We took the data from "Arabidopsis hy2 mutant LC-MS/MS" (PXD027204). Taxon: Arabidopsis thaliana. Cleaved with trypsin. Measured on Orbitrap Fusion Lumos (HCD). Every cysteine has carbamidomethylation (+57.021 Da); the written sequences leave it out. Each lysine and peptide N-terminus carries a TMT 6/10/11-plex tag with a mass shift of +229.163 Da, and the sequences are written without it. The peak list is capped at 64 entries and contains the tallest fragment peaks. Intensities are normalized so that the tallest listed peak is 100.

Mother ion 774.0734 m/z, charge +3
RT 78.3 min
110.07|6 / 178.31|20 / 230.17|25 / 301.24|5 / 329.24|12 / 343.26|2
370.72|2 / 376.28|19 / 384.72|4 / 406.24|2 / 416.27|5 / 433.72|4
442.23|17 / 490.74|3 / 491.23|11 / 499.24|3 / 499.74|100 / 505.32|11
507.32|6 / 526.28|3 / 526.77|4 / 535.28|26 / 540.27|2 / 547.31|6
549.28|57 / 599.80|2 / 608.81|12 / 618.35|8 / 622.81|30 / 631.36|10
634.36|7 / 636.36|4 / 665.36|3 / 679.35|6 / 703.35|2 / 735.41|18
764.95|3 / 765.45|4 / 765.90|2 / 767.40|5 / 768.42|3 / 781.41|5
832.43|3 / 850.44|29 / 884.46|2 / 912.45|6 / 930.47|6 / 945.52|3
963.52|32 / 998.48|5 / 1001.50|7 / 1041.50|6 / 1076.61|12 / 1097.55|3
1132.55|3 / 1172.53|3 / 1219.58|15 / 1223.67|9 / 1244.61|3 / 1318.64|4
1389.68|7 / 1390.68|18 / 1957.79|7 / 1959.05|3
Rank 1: SSLNHDDVFILDTEEK
Confidence in the match: 99%
Could also be: n/a
Formula: C96[13C]8H164N22[15N]2O35 | Calculated monoisotopic mass: 2319.2000 Da | Bonds covered: 12 of 15 | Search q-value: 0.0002 | Observed mass: 2319.198 Da | Order not fixed by the main ion series: S1-N4
Interpreted peaks: 376.28 y1 | 505.32 y2 | 634.36 y3 | 735.41 y4 | 850.44 y5 | 963.52 y6 | 1076.61 y7 | 1223.67 y8 | 631.36 b4 | 768.42 b5 | 384.72 b5++ | 442.23 b6++ | 998.48 b7 | 499.74 b7++ | 1097.55 b8 | 549.28 b8++ | 1244.61 b9 | 622.81 b9++ | 679.35 b10++ | 832.43 y5-H2O | 945.52 y6-H2O | 433.72 b6-NH3++ | 490.74 b7-H2O++ | 491.23 b7-NH3++ | 540.27 b8-H2O++ | 110.07 immonium H | 230.17 cleaved tag
Apparently also in the isolation window: VSMAYMEMK, 2+, precursor 774.41. Ions: 416.27 b2 | 507.32 y2 | 547.31 b3 | 618.35 b4 | 636.36 y3 | 767.40 y4 | 781.41 b5 | 912.45 b6 | 930.47 y5 | 1001.50 y6 | 1041.50 b7 | 1132.55 y7 | 1172.53 b8 | 1219.58 y8